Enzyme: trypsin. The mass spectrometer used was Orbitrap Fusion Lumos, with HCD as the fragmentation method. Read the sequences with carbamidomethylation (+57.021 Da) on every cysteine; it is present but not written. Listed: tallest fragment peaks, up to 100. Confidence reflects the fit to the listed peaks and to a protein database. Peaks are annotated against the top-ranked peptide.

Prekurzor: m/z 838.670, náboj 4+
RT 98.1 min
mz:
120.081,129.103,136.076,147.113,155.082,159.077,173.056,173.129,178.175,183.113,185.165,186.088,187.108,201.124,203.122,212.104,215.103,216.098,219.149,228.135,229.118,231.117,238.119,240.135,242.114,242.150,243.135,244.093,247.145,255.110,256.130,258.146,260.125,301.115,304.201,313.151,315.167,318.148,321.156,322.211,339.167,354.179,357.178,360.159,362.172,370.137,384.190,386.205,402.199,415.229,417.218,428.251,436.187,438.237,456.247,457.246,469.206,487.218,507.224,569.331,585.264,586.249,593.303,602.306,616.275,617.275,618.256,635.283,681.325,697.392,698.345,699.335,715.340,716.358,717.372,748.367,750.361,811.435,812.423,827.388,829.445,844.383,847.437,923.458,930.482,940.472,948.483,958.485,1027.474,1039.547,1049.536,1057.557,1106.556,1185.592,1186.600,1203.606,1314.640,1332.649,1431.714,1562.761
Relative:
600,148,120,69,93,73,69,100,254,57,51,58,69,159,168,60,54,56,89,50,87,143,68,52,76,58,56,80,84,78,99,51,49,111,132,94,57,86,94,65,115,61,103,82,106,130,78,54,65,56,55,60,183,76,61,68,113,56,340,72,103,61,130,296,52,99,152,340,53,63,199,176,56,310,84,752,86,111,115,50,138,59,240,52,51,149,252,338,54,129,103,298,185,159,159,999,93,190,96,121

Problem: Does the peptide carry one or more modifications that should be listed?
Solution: Modifications to report: none.

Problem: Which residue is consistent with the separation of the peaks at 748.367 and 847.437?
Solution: A difference of 99.070 is observed; it matches valine (V), residue mass 99.068.

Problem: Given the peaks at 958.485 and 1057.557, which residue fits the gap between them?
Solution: A difference of 99.072 is observed; it matches valine (V), residue mass 99.068.

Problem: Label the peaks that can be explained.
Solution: 147.113: y1, 436.187: y3, 507.224: y4, 635.283: y5, 318.148: y5 2+, 748.367: y6, 847.437: y7, 948.483: y8, 1049.536: y9, 1106.556: y10, 1203.606: y11, 602.306: y11 2+, 1332.649: y12, 1431.714: y13, 1562.761: y14, 159.077: b2, 260.125: b3, 402.199: b5, 716.358: b8, 829.445: b9, 958.485: b10, 1057.557: b11, 129.103: y1-H2O, 258.146: y2-H2O, 617.275: y5-H2O, 618.256: y5-NH3, 930.482: y8-H2O, 1185.592: y11-H2O, 593.303: y11-H2O 2+, 1314.640: y12-H2O, 242.114: b3-H2O, 313.151: b4-H2O, 384.190: b5-H2O, 585.264: b7-H2O, 586.249: b7-NH3, 698.345: b8-H2O, 699.335: b8-NH3, 811.435: b9-H2O, 812.423: b9-NH3, 940.472: b10-H2O, 1039.547: b11-H2O, 155.082: internal PG, 173.056: internal DG, 173.129: internal TV-CO, 183.113: internal TV-H2O, 186.088: internal GQ, 187.108: internal SV, 201.124: internal TV, 203.122: internal VM-CO, 215.103: internal VD, 216.098: internal QS, 219.149: internal VF-CO, 228.135: internal NL, 229.118: internal EV, 231.117: internal VM, 238.119: internal PGT-H2O, 242.150: internal LQ, 243.135: internal IE, 247.145: internal VF, 256.130: internal PGT, 301.115: internal DGQ, 315.167: internal SNL, 357.178: internal PGTT, 360.159: internal MVE, 362.172: internal FVD, 386.205: internal ASNL, 417.218: internal SVMV, 428.251: internal SNLI, 456.247: internal PGTTV, 569.331: internal PGTTVL, 120.081: immonium F, 1186.600: y11-H2O isotope

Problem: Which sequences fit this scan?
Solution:
  TGTAASNLIEVFVDGQSVMVEPGTTVLQACEK - 99%

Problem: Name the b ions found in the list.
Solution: b2, b3, b5, b8, b9, b10 and b11.